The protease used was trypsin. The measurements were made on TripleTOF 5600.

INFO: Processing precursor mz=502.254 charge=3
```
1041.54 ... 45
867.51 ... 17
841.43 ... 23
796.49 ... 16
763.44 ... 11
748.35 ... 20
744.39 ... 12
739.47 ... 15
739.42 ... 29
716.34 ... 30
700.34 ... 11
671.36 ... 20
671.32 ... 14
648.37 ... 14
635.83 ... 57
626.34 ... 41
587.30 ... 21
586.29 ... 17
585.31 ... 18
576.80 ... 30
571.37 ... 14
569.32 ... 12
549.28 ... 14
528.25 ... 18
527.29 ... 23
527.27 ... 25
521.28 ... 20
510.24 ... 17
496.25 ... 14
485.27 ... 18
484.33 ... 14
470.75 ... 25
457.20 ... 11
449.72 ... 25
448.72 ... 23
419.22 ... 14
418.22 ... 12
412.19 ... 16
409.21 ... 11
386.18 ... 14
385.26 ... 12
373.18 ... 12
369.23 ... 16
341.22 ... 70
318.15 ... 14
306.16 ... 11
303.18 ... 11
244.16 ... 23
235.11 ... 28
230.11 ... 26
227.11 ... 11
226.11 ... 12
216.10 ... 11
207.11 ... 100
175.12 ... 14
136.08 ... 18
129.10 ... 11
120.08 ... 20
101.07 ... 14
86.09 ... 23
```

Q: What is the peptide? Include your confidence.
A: SFTQSSQLVSHQR (99%)

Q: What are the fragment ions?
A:
| m/z | ion |
|---|---|
| 86.09 | Imm-L/I |
| 120.08 | Imm-F |
| 175.12 | y1 |
| 207.11 | a2 |
| 235.11 | b2 |
| 303.18 | y2 |
| 318.15 | b3-18 |
| 341.22 | internal-QLV |
| 496.25 | parent-18^3 |
| 510.24 | y4-17 |
| 521.28 | y9^2 |
| 527.27 | y4 |
| 576.80 | y10-17^2 |
| 585.31 | y10^2 |
| 626.34 | y5 |
| 635.83 | y11^2 |
| 739.42 | y6 |
| 1041.54 | y9 |

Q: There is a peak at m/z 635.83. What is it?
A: The ion y11^2 gives the peak at m/z 635.83; it corresponds to the last 11 residues (TQSSQLVSHQR), charge 2+.

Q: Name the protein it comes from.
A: Zinc finger and SCAN domain-containing protein 10 (ZSCAN10, Q96SZ4), residues 558 to 570.